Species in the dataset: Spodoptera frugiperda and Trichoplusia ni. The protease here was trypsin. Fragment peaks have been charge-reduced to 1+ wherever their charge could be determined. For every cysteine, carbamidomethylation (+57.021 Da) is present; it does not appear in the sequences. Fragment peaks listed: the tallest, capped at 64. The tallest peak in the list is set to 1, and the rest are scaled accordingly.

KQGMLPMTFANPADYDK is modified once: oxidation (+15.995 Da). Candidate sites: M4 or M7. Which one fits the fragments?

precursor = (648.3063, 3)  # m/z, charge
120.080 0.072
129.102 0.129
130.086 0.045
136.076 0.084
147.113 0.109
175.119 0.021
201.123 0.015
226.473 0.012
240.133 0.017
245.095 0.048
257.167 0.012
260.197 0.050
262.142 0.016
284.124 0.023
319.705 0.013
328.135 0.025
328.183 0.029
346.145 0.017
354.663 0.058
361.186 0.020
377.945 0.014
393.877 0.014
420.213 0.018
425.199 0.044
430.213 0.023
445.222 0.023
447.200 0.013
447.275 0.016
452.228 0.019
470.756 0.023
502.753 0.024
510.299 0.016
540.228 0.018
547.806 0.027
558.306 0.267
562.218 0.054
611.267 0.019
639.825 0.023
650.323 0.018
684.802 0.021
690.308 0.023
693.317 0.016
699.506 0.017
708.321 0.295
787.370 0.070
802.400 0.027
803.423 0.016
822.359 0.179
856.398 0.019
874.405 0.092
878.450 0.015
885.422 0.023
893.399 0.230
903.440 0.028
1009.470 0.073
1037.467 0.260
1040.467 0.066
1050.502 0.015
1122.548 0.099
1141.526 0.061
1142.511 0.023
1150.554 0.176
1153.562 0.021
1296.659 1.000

The modified site is M7, giving KQGMLPM[Oxidation]TFANPADYDK. The site that agrees with b6^2 at 328.183, b4 at 445.222 and b5 at 558.306 is M7 and not M4.

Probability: 99%
Fragment ions: y1 (147.113), y2 (262.142), y3 (425.199), y4 (540.228), y5 (611.267), y6 (708.321), y6^2 (354.663), y7 (822.359), y8 (893.399), y8^2 (447.200), y9 (1040.467), y10 (1141.526), y12^2 (693.317), b4 (445.222), b5 (558.306), b6^2 (328.183), b7 (802.400), b8 (903.440), b8^2 (452.228), b9 (1050.502), y1-18 (129.102), y1-17 (130.086), y6-18 (690.308), y6-17^2 (346.145), y12-17^2 (684.802), b2-17 (240.133), b2-18^2 (120.080), b8-18 (885.422), internal PM[Oxidation] (245.095), internal PAD (284.124), internal QGML (430.213), imm. Y (136.076)